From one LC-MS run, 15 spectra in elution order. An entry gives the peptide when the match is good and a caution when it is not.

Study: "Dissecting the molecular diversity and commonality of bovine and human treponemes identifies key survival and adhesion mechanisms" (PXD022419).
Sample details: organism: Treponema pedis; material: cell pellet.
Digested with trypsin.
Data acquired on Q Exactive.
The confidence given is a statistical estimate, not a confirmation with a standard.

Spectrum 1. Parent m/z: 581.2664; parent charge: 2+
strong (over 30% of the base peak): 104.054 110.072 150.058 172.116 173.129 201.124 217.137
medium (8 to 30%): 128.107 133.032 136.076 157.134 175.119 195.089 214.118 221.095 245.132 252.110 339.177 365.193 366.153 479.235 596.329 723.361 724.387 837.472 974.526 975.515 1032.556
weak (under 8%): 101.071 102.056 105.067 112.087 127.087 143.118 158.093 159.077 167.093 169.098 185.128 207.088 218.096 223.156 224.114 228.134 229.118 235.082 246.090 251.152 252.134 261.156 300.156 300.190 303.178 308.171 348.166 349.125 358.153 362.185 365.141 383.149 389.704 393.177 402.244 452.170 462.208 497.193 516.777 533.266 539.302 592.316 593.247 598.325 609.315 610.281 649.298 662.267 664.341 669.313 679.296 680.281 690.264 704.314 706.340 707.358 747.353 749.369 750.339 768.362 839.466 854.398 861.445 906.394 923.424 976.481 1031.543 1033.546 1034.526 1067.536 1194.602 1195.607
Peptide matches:
1) MIINHNMSAM [99%]
Modifications: none; Calculated monoisotopic mass: 1160.5141 Da; Bond coverage: 7 of 9; Neutral mass: 1160.518 Da; Residues whose order the peaks leave open: M1-I2, I3-N4
Fragment assignments:
217.137 → a2
150.058 → y1
110.072 → immonium H
104.054 → immonium M
245.132 → b2
221.095 → y2
479.235 → INHN internal
723.361 → b6
365.193 → INH internal
366.153 → NHN internal
609.315 → b5
497.193 → NHNM internal
854.398 → b7
706.340 → b6-NH3
362.185 → b6++
690.264 → y6
383.149 → HNM internal
923.424 → b8-H2O

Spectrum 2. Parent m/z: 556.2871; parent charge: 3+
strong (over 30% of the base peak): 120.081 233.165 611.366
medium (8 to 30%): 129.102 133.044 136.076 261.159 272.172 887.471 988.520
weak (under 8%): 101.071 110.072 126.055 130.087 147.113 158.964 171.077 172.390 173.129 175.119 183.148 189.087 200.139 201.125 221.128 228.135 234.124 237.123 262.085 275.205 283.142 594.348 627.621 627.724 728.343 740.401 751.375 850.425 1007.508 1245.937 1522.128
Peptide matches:
1) FLVGTC[Carbamidomethyl]TFEPNKPR selected as M+1 [99%]
Modifications: carbamidomethylation on C6; Calculated monoisotopic mass: 1664.8345 Da; Bond coverage: 7 of 13; Neutral mass: 1665.839 Da (M+1 peak); Residues whose order the peaks leave open: F1-L2, V3-C6, P10-K12
Fragment assignments:
120.081 → immonium F
233.165 → a2
611.366 → y5
261.159 → b2
887.471 → y7
133.044 → immonium C(cam)
988.520 → y8
272.172 → y2
175.119 → y1
751.375 → y13-NH3++
740.401 → y6
262.085 → TC[Carbamidomethyl] internal

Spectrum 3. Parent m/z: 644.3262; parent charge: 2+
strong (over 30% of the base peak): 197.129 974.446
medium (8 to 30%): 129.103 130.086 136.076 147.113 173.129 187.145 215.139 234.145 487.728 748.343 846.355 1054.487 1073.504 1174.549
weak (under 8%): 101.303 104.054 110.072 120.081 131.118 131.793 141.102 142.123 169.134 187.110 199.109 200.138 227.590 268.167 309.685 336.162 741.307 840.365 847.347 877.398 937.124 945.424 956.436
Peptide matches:
1) ITVPEYTLDSK plus a sodium ion in place of a proton (+21.982 Da), site not determined [90%]
Neutral mass: 1286.638 Da
Fragment assignments:
974.446 → y8
197.129 → b2-H2O
215.139 → b2
129.103 → y1-H2O
1054.487 → b9
1174.549 → y10
187.145 → a2
136.076 → immonium Y
234.145 → y2
748.343 → y6
147.113 → y1
130.086 → y1-NH3
487.728 → y8++
1073.504 → y9
956.436 → y8-H2O
877.398 → y7
741.307 → PEYTLD[Cation:Na] internal

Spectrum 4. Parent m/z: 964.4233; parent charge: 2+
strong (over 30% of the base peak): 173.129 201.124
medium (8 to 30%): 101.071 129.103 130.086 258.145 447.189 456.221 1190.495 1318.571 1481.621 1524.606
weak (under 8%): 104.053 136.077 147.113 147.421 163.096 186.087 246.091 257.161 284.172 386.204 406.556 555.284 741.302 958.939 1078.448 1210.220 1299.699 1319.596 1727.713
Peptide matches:
1) TVMDYGAVAGASYTDEQK + a sodium ion in place of a proton (+21.982 Da) (site open) [40%]
Neutral mass: 1926.832 Da
Fragment assignments:
173.129 → a2
201.124 → b2
129.103 → y1-H2O
1318.571 → y13
130.086 → y1-NH3
258.145 → y2-NH3
1524.606 → b15
101.071 → immonium Q
447.189 → b4
104.053 → immonium M
147.113 → y1
1727.713 → y16
257.161 → y2-H2O
136.077 → immonium Y
386.204 → y3-H2O

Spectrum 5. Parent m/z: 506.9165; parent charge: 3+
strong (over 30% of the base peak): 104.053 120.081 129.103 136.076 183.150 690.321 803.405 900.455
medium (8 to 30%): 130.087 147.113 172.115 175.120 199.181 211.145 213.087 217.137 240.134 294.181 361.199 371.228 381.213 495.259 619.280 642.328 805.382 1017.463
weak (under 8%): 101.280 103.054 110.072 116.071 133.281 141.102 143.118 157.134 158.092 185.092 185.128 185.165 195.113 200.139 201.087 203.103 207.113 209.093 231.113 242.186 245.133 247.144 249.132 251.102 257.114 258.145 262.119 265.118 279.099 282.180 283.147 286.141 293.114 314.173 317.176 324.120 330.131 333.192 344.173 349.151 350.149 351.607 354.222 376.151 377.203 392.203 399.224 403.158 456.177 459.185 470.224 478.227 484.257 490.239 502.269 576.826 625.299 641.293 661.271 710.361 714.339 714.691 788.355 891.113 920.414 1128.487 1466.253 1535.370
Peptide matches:
1) MLKEPDYFNSFK [99%]
Modifications: none; Calculated monoisotopic mass: 1517.7225 Da; Bond coverage: 9 of 11; Neutral mass: 1517.728 Da; Residues whose order the peaks leave open: M1-L2, K3-E4
Fragment assignments:
129.103 → y1-H2O
120.081 → immonium F
136.076 → immonium Y
104.053 → immonium M
217.137 → a2
147.113 → y1
1017.463 → y8
495.259 → y4
381.213 → y3
642.328 → y5
130.087 → y1-NH3
371.228 → LKE internal
294.181 → y2
805.382 → y6
478.227 → y4-NH3
788.355 → y6-NH3
502.269 → b4
376.151 → PDY internal
920.414 → y7
349.151 → FNS internal
1128.487 → y9-H2O
484.257 → b4-H2O
470.224 → KEPD internal
245.133 → b2
714.339 → b6
625.299 → y5-NH3

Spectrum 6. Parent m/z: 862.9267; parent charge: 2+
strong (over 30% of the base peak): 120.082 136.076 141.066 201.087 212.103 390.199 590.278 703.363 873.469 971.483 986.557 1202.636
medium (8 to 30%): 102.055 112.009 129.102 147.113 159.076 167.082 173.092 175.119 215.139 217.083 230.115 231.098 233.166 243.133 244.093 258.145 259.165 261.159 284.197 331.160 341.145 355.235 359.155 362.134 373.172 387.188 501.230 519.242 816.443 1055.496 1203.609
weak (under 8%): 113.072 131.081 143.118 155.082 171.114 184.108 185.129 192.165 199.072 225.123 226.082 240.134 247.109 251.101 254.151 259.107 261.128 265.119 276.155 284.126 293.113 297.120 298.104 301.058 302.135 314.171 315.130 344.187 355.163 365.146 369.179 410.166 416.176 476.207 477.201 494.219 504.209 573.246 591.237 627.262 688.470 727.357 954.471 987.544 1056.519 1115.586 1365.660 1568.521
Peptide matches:
1) GTAEYSEIGIIAENEK selected as M+1 [99%]
Modifications: none; Calculated monoisotopic mass: 1722.8312 Da; Bond coverage: 14 of 15; Neutral mass: 1723.839 Da (M+1 peak); Residues whose order the peaks leave open: G1-T2
Fragment assignments:
590.278 → y5
212.103 → b3-H2O
873.469 → y8
703.363 → y6
201.087 → AE internal
390.199 → y3
136.076 → immonium Y
141.066 → b2-H2O
1202.636 → y11
986.557 → y9
519.242 → y4
359.155 → b4
284.197 → IGI internal
159.076 → b2
258.145 → y2-H2O
501.230 → y4-H2O
102.055 → immonium E
129.102 → y1-H2O
373.172 → y3-NH3
387.188 → SEIG internal
244.093 → EN internal
230.115 → b3
217.083 → SE internal
341.145 → b4-H2O
173.092 → TA internal
147.113 → y1
816.443 → y7
331.160 → a4
355.235 → GIIA internal
215.139 → EI-CO internal
243.133 → EI internal
314.171 → IAE internal
504.209 → b5-H2O
143.118 → IG-CO internal
276.155 → y2
185.129 → IA internal
315.130 → AEN internal
155.082 → TA-H2O internal
199.072 → SE-H2O internal
1115.586 → y10
573.246 → y5-NH3
131.081 → a2
226.082 → EN-H2O internal
591.237 → b6-H2O
302.135 → TAE internal
293.113 → EY internal
251.101 → YS internal
284.126 → TAE-H2O internal
171.114 → IG internal
297.120 → AEN-H2O internal
265.119 → EY-CO internal
225.123 → EI-H2O internal

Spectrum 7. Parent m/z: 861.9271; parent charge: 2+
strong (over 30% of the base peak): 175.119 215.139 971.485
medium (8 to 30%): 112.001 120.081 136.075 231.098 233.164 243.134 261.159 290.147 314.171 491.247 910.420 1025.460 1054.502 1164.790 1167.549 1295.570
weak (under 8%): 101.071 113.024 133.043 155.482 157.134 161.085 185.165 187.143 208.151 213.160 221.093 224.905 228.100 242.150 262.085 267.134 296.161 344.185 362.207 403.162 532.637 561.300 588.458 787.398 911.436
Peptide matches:
1) FITEIM[Oxidation]PSPEGSLER selected as M+1 [99%]
Modifications: oxidation on M6; Calculated monoisotopic mass: 1720.8342 Da; Bond coverage: 7 of 14; Neutral mass: 1721.840 Da (M+1 peak); Residues whose order the peaks leave open: F1-I2, I5-M6, P7-S8, P9-E10, G11-E14
Fragment assignments:
971.485 → y9
175.119 → y1
120.081 → immonium F
233.164 → a2
261.159 → b2
491.247 → b4
787.398 → y7
561.300 → y5
344.185 → ITE internal
362.207 → b3

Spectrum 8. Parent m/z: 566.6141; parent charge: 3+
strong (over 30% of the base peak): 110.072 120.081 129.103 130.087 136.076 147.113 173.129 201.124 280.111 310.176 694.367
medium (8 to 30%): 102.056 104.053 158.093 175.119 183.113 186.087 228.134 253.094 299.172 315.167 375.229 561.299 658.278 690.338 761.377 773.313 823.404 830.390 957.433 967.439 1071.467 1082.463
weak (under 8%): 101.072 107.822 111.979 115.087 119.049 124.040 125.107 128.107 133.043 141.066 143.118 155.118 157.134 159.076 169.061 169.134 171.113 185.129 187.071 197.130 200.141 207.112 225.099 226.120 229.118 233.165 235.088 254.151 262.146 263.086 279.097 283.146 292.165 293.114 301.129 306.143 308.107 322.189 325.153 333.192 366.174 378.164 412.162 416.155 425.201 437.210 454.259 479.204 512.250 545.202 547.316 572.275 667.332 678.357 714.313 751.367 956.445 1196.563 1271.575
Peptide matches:
1) KITGFMEEAEGELSR selected as M+1 [80%]
Neutral mass: 1696.820 Da (M+1 peak)
Fragment assignments:
120.081 → immonium F
102.056 → immonium E
158.093 → y1-NH3
561.299 → y5
690.338 → y6
175.119 → y1
761.377 → y7
104.053 → immonium M
375.229 → y3
678.357 → b6
262.146 → y2
547.316 → b5
437.210 → y8-NH3++

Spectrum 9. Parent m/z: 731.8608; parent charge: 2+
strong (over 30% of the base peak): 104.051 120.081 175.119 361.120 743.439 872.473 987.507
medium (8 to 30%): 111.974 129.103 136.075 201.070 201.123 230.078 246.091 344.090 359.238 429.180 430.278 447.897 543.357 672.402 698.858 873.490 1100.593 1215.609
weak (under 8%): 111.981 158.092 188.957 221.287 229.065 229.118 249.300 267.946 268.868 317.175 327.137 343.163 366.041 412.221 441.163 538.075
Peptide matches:
1) MNDLDEAELAAIR selected as M+2 [99%]
Modifications: none; Calculated monoisotopic mass: 1459.6977 Da; Bond coverage: 10 of 12; Neutral mass: 1461.707 Da (M+2 peak); Residues whose order the peaks leave open: M1-N2, A11-I12
Fragment assignments:
987.507 → y9
104.051 → immonium M
361.120 → b3
743.439 → y7
872.473 → y8
175.119 → y1
1100.593 → y10
672.402 → y6
543.357 → y5
1215.609 → y11
430.278 → y4
201.123 → DL-CO internal
246.091 → b2
359.238 → y3
230.078 → ND internal
344.090 → b3-NH3
229.065 → b2-NH3
229.118 → DL internal
343.163 → NDL internal
158.092 → y1-NH3

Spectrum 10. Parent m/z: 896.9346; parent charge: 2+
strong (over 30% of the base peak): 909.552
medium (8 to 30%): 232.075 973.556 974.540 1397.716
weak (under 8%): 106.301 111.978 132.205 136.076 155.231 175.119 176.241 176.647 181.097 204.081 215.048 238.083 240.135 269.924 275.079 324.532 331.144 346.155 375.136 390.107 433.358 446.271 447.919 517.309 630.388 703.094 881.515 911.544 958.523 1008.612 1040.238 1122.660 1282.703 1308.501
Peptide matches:
1) AC[Carbamidomethyl]VDC[Carbamidomethyl]NVPM[Oxidation]VLAGTIR selected as M+1 [90%]
Modifications: carbamidomethylation on C2, carbamidomethylation on C5 and oxidation on M9; Calculated monoisotopic mass: 1790.8477 Da; Bond coverage: 7 of 15; Neutral mass: 1791.855 Da (M+1 peak); Residues whose order the peaks leave open: A1-C2, D4-V7, P8-V10, G13-I15
Fragment assignments:
909.552 → y9-CH4SO
973.556 → y9
232.075 → b2
1397.716 → y13-CH4SO
517.309 → y5
630.388 → y6
1122.660 → y11-CH4SO
390.107 → DC[Carbamidomethyl]N internal
1282.703 → y12-CH4SO
175.119 → y1
331.144 → b3
375.136 → C[Carbamidomethyl]VD internal
446.271 → y4
204.081 → a2

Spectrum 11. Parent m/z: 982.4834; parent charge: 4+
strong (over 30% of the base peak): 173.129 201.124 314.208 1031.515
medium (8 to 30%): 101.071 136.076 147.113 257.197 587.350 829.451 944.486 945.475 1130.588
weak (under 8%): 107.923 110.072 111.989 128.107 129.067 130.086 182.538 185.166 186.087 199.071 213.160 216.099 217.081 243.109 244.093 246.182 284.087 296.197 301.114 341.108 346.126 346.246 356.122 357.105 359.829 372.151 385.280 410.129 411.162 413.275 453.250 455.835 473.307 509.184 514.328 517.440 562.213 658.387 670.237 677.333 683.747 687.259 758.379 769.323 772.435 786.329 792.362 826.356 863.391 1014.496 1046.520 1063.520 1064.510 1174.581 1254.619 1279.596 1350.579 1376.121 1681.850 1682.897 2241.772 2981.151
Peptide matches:
1) TVLVTDEYAGQDGASQSLADSHPLGNAVVSN[Deamidated]GNANQVVK [90%]
Modifications: deamidation on N31; Calculated monoisotopic mass: 3925.8930 Da; Bond coverage: 17 of 38; Neutral mass: 3925.904 Da; Residues whose order the peaks leave open: T1-V2, D6-E7, Y8-L18, A19-V28
Fragment assignments:
1031.515 → y10
201.124 → b2
314.208 → b3
173.129 → y3++
829.451 → y8
1130.588 → y11
944.486 → y9
147.113 → y1
136.076 → immonium Y
587.350 → y5
101.071 → immonium Q
246.182 → y2
130.086 → y1-NH3
411.162 → ADSH internal
110.072 → immonium H
413.275 → b4
213.160 → VL internal
185.166 → VL-CO internal
758.379 → b7
217.081 → TD internal
216.099 → SQ internal
296.197 → b3-H2O
346.126 → TDE internal
244.093 → QD internal
129.067 → AG internal
301.114 → GQD internal
1046.520 → y21++
1014.496 → y10-NH3
658.387 → y6
372.151 → AGQD internal
772.435 → y7
243.109 → NQ internal
473.307 → y4
514.328 → b5
186.087 → GQ internal
385.280 → a4
453.250 → PLGNA internal
199.071 → TD-H2O internal

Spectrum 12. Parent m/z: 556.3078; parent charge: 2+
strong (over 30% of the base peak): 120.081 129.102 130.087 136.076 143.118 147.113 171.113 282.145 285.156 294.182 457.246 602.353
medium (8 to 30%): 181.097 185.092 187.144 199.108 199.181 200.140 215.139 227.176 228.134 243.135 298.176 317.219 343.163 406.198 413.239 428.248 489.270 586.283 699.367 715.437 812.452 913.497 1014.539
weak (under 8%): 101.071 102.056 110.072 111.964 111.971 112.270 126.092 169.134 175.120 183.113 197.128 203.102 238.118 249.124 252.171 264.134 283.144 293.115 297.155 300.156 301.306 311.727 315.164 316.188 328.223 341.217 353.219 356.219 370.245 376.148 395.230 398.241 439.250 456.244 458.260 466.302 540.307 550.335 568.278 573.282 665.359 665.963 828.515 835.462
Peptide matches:
1) PTTLLEYFK [99%]
Modifications: none; Calculated monoisotopic mass: 1110.5961 Da; Bond coverage: 8 of 8; Neutral mass: 1110.601 Da; Residues whose order the peaks leave open: none
Fragment assignments:
171.113 → a2
120.081 → immonium F
147.113 → y1
457.246 → y3
129.102 → y1-H2O
130.087 → y1-NH3
294.182 → y2
136.076 → immonium Y
282.145 → b3-H2O
181.097 → b2-H2O
215.139 → TL internal
1014.539 → y8
699.367 → y5
243.135 → LE internal
913.497 → y7
586.283 → y4
199.108 → b2
187.144 → TL-CO internal
298.176 → TTL-H2O internal
812.452 → y6
227.176 → LL internal
199.181 → LL-CO internal
406.198 → LEY internal
185.092 → TT-H2O internal
413.239 → b4
568.278 → y4-H2O
300.156 → b3
328.223 → TLL internal
356.219 → LLE internal
316.188 → TTL internal
203.102 → TT internal
197.128 → TL-H2O internal
293.115 → EY internal
395.230 → b4-H2O
102.056 → immonium E

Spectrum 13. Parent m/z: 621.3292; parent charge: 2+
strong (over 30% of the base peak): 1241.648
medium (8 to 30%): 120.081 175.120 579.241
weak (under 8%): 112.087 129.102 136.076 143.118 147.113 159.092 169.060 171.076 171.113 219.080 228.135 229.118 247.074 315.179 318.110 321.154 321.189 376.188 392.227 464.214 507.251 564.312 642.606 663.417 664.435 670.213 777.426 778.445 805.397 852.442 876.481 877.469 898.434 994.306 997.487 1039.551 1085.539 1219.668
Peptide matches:
1) GGIVDDLLVYR plus a sodium ion in place of a proton (+21.982 Da), site not determined [90%]
Neutral mass: 1240.644 Da
Fragment assignments:
1241.648 → precursor
175.120 → y1
579.241 → b6
464.214 → b5
663.417 → y5
136.076 → immonium Y
778.445 → y6
112.087 → immonium R-NH3
997.487 → y8-NH3
805.397 → b8
228.135 → b3
321.154 → y2-NH3
898.434 → y7-NH3
564.312 → y9++

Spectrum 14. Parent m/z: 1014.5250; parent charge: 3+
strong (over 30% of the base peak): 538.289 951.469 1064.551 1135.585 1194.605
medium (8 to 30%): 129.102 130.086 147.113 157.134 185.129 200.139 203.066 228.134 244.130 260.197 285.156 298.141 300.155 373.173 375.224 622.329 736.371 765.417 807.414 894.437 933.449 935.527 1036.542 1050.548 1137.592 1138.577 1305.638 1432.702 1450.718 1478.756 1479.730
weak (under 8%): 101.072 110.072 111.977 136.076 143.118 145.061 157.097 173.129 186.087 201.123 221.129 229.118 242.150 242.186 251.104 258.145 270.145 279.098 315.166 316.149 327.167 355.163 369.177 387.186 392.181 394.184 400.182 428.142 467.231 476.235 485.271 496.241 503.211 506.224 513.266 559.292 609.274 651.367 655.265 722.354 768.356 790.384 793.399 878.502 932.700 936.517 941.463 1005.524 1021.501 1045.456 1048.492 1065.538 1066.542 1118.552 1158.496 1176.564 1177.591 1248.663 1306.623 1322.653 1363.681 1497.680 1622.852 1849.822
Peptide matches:
1) SGVVAAHNASGIALDSIGVQGSN[Deamidated]GINIYDLK [98%]
Modifications: deamidation on N23; Calculated monoisotopic mass: 3040.5465 Da; Bond coverage: 26 of 30; Neutral mass: 3040.553 Da; Residues whose order the peaks leave open: S1-G2, V4-A6, G18-V19
Fragment assignments:
1135.585 → b13
1064.551 → b12
951.469 → b11
1194.605 → y11
538.289 → y4
260.197 → y2
935.527 → y8
129.102 → y1-H2O
1050.548 → y9
807.414 → b9
765.417 → y6
375.224 → y3
147.113 → y1
1305.638 → y12-NH3
244.130 → b3
1432.702 → b16-H2O
1478.756 → y14
736.371 → b8
228.134 → VQ internal
1137.592 → y10
894.437 → b10
185.129 → IA internal
1450.718 → b16
933.449 → b11-H2O
298.141 → LDS-H2O internal
157.134 → IA-CO internal
200.139 → VQ-CO internal
285.156 → GVQ internal
203.066 → DS internal
300.155 → ALD internal
130.086 → y1-NH3
373.173 → DSIG internal
622.329 → b7
201.123 → SI internal
1248.663 → b14
400.182 → N[Deamidated]GIN internal
1065.538 → y21-H2O++
136.076 → immonium Y
1363.681 → b15
258.145 → SGI internal
101.072 → immonium Q
110.072 → immonium H
1322.653 → y12
173.129 → SI-CO internal
316.149 → LDS internal
387.186 → ALDS internal
392.181 → IYD internal
790.384 → b9-NH3
476.235 → b11++
145.061 → b2
157.097 → GV internal
485.271 → b6
186.087 → NA internal
229.118 → LD internal
251.104 → YD-CO internal
506.224 → NIYD internal
1118.552 → b13-NH3
242.186 → y2-H2O
1177.591 → y11-NH3
651.367 → y5
878.502 → y7
242.150 → VAA internal
467.231 → b11-H2O++
394.184 → AAHN internal
279.098 → YD internal
559.292 → b13-H2O++

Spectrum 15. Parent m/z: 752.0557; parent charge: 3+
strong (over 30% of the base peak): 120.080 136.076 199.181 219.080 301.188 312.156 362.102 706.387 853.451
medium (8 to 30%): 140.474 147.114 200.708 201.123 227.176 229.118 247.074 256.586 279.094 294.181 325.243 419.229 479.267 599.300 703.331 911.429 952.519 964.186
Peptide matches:
1) LIAN[Deamidated]GEPVDLYDVFGGLGQFK selected as M+1 [90%]
Modifications: deamidation on N4; Calculated monoisotopic mass: 2252.1365 Da; Bond coverage: 8 of 20; Neutral mass: 2253.145 Da (M+1 peak); Residues whose order the peaks leave open: A3-E6, P7-D12, G15-L17, G18-Q19
Fragment assignments:
120.080 → immonium F
136.076 → immonium Y
706.387 → y7
312.156 → PVD internal
199.181 → a2
853.451 → y8
703.331 → PVDLYD internal
294.181 → y2
599.300 → b6
479.267 → y4
227.176 → b2
201.123 → DL-CO internal
147.114 → y1
229.118 → DL internal
952.519 → y9